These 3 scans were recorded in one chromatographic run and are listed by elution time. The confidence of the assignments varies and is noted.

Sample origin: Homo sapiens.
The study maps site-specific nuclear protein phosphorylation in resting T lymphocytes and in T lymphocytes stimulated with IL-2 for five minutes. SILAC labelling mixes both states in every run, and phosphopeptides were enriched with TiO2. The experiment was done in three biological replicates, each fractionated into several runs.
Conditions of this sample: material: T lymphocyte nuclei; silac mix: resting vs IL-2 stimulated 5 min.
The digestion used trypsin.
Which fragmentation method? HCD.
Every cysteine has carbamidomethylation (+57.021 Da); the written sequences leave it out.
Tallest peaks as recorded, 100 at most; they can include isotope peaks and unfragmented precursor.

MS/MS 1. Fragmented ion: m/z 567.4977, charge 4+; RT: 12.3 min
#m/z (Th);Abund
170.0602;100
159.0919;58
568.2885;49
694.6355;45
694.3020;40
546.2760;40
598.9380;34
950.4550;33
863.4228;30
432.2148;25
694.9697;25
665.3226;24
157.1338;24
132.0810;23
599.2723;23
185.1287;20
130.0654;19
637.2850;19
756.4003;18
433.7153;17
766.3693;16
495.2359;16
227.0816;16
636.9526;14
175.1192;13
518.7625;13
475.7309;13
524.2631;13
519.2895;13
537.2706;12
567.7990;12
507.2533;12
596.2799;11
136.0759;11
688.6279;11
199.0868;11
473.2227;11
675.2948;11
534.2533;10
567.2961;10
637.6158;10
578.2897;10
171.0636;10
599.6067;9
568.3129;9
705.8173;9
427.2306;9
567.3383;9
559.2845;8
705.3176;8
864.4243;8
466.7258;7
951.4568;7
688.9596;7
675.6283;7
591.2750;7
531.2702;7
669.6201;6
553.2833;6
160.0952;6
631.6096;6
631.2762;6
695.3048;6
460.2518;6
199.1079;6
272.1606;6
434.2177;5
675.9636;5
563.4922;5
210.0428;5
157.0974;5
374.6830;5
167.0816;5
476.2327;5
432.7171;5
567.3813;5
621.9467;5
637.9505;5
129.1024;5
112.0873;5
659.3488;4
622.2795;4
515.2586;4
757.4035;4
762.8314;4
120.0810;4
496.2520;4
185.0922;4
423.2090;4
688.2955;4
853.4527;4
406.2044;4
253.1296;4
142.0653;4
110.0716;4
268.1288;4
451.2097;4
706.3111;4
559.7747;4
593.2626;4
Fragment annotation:
112.0873,immonium R-NH3
136.0759,immonium Y
159.0919,immonium W
160.0952,immonium W M+1
175.1192,y1
433.7153,y7²⁺
434.2177,y3-H2O
534.2533,y9²⁺
591.2750,y10²⁺
596.2799,y5
598.9380,y15³⁺
599.2723,y15³⁺ M+1
599.6067,y15³⁺ M+2
636.9526,y16³⁺
637.2850,y16³⁺ M+1
637.6158,y16³⁺ M+2
637.9505,y16³⁺ M+3
675.2948,y17³⁺
675.6283,y17³⁺ M+1
675.9636,y17³⁺ M+2
694.3020,y18³⁺
694.6355,y18³⁺ M+1
694.9697,y18³⁺ M+2
695.3048,y18³⁺ M+3
705.3176,y12²⁺
705.8173,y12²⁺ M+1
762.8314,y13²⁺
Peptide: WGN(deam)NNRDNNNSNNRGSYNR (uncertain, 45%); WGNNN(deam)RDNNNSNNRGSYNR (outside chance, 30%); WGNN(deam)NRDNNNSNNRGSYNR (outside chance, 25%)
These differ only in where the modification sits.
Protein match: Heterogeneous nuclear ribonucleoprotein U-like protein 1 (HNRNPUL1, Q9BUJ2)
Neutral mass: 2265.962 Da

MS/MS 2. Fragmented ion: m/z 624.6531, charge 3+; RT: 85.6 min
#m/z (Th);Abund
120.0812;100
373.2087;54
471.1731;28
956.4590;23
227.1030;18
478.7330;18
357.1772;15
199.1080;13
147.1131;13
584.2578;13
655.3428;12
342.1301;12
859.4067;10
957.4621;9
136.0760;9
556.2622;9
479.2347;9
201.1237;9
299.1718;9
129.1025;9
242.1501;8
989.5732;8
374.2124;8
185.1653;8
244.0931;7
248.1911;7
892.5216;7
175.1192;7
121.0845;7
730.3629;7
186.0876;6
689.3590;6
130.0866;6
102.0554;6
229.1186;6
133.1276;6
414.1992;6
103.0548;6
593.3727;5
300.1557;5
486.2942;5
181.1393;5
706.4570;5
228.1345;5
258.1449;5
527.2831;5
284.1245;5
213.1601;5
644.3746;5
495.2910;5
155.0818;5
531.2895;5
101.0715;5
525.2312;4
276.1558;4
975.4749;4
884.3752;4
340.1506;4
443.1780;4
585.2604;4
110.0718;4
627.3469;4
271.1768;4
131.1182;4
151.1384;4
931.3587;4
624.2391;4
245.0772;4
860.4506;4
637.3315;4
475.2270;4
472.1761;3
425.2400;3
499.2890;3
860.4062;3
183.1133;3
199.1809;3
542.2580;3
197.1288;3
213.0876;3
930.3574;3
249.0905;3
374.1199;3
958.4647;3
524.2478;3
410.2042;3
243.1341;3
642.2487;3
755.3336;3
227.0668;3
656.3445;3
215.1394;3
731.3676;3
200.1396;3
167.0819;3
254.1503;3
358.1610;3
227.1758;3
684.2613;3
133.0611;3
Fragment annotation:
101.0715,immonium Q
102.0554,immonium E
120.0812,immonium F
121.0845,immonium F M+1
129.1025,y1-H2O
130.0866,y1-NH3
147.1131,y1
186.0876,internal AGG
199.1080,internal PE-CO
201.1237,internal DL-CO
215.1394,internal EI-CO
227.0668,internal ED-H2O
227.1030,internal PE
228.1345,internal GGI
229.1186,internal DL
242.1501,b2
243.1341,internal EI
244.0931,internal QD
245.0772,internal ED
258.1449,y2-H2O
276.1558,y2
299.1718,internal LAGG
300.1557,internal DLA
340.1506,b3-NH3
342.1301,internal PED
357.1772,b3
358.1610,internal DEI
373.2087,y3
374.1199,internal EDE
374.2124,y3 M+1
471.1731,internal PEDE
472.1761,internal PEDE M+1
478.7330,y8²⁺
479.2347,y8²⁺ M+1
486.2942,y4
584.2578,internal PEDEI
585.2604,internal PEDEI M+1
627.3469,a7
655.3428,b7
656.3445,b7 M+1
730.3629,y6
731.3676,y6 M+1
859.4067,y7
860.4062,y7 M+1
956.4590,y8
957.4621,y8 M+1
958.4647,y8 M+2
Peptide: LQDLAGGIFPEDEIPEK at M+1 (probable, 90%)
Matched intensity: 68%
Bonds covered: 10 of 16
Protein match: Ribosomal RNA processing protein 1 homolog A (RRP1, P56182)
Neutral mass: 1870.937 Da (M+1 peak)
Order not fixed by the main ion series: L1-Q2, L4-G7, I8-F9, D12-E13

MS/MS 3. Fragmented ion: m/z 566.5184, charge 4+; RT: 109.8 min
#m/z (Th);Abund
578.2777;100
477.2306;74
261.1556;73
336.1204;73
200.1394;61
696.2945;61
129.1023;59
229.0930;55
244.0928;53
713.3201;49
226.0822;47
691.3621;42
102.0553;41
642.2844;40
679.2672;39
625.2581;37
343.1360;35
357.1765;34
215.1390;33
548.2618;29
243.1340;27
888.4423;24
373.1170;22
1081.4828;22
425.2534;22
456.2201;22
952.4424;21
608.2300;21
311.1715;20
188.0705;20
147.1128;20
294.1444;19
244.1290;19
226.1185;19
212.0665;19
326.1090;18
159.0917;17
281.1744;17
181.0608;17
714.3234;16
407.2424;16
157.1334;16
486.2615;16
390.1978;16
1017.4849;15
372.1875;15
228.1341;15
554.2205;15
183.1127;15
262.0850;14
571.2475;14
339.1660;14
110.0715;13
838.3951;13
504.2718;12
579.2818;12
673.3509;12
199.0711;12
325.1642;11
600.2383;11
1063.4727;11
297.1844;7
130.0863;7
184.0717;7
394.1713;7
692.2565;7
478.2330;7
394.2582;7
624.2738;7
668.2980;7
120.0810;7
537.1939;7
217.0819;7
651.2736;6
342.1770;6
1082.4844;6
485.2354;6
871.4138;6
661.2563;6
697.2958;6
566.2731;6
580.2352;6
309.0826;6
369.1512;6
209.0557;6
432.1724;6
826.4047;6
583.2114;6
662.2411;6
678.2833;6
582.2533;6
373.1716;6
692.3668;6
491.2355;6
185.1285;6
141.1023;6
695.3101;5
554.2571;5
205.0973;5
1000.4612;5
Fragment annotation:
102.0553,immonium E
129.1023,y1-H2O
130.0863,y1-NH3
147.1128,y1
157.1334,internal AI-CO
185.1285,internal AI
199.0711,internal SE-H2O
200.1394,internal NI-CO
212.0665,b2-NH3
215.1390,internal LT
217.0819,internal SE
226.0822,internal EN-H2O
228.1341,internal NI
229.0930,b2
243.1340,internal IE
244.0928,internal EN
244.1290,y2-NH3
261.1556,y2
262.0850,internal NM(ox)
326.1090,b3-NH3
339.1660,internal IEN-H2O
342.1770,internal NNI
343.1360,b3
357.1765,internal IEN
372.1875,y3-H2O
373.1716,y3-NH3
390.1978,y3
432.1724,internal TSEN
456.2201,b4
477.2306,y4
478.2330,y4 M+1
554.2205,b5-NH3
571.2475,b5
578.2777,y5
579.2818,y5 M+1
624.2738,b6-H2O
625.2581,b6-NH3
642.2844,b6
673.3509,y6-H2O
691.3621,y6
692.3668,y6 M+1
695.3101,b7-H2O
696.2945,b7-NH3
697.2958,b7-NH3 M+1
713.3201,b7
714.3234,b7 M+1
826.4047,b8
838.3951,y7
888.4423,y8-CH4SO
952.4424,y8
1017.4849,y9-CH4SO
1063.4727,y9-H2O
1081.4828,y9
1082.4844,y9 M+1
Peptide: NNNIDAAIENIENM(ox)LTSENK (secure, 99%)
Matched intensity: 70%
Bonds covered: 16 of 19
Protein match: Leucine-rich PPR motif-containing protein, mitochondrial (LRPPRC, P42704)
Neutral mass: 2262.044 Da
Order not fixed by the main ion series: E9-I11